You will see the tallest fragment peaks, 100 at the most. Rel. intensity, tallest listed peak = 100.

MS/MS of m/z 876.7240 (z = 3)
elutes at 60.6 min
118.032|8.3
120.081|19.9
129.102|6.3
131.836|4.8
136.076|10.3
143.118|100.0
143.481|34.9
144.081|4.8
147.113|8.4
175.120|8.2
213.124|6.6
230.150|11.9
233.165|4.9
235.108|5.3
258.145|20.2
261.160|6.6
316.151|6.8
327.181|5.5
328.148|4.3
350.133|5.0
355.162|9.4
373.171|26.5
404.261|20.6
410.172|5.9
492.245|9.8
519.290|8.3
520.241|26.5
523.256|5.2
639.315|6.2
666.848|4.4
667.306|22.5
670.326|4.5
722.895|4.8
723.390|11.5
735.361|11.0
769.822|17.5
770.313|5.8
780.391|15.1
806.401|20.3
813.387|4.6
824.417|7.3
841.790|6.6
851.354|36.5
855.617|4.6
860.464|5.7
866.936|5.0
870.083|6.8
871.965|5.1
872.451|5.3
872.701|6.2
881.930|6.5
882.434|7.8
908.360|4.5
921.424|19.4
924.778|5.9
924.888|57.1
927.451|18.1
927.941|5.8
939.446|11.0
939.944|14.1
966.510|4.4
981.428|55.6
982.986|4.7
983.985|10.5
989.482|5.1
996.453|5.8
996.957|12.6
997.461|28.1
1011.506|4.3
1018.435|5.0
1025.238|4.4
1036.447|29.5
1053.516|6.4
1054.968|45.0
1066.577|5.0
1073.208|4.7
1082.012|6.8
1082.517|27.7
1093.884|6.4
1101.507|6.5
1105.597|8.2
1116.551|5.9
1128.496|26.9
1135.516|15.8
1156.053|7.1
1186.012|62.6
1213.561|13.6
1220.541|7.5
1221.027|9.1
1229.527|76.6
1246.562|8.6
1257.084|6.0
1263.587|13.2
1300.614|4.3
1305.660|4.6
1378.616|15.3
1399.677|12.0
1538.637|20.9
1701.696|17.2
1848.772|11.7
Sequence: (+57.02)-ISDFFLFYC(+57.02)DQVDDATDDTRK
Certainty: 70%
Assignments: 143.118 a1 | 1229.527 y20++ | 1186.012 y19++ | 924.888 y15++ | 981.428 y16++ | 1054.968 y17++ | 851.354 y14++ | 1036.447 y9 | 1128.496 y18++ | 520.241 b4 | 373.171 b3 | 667.306 b5 | 1538.637 y13 | 404.261 y3 | 806.401 y7 | 258.145 b2 | 120.081 immonium F | 921.424 y8 | 927.451 b7 | 769.822 y13++ | 1701.696 y14 | 1135.516 y10 | 1378.616 y12 | 780.391 b6 | 1263.587 y11 | 230.150 a2 | 1848.772 y15 | 735.361 y6 | 136.076 immonium Y | 492.245 a4 | 355.162 b3-H2O | 1221.027 y20-NH3++ | 1246.562 y11-NH3 | 147.113 y1 | 519.290 y4 | 261.160 internal-FL | 129.102 y1-H2O | 639.315 a5 | 410.172 internal-DFF | 523.256 internal-DFFL | 1018.435 y9-H2O | 350.133 internal-SDF | 233.165 internal-FL-CO

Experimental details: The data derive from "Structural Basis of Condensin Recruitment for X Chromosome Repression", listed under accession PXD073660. The sample derives from Caenorhabditis elegans. Experimental condition: treatment: BS3 cross-linking; dose: 0.5 mM BS3; extract: in-gel trypsin digest of cross-linked bands. Protease used: trypsin. Recorded on Orbitrap Ascend.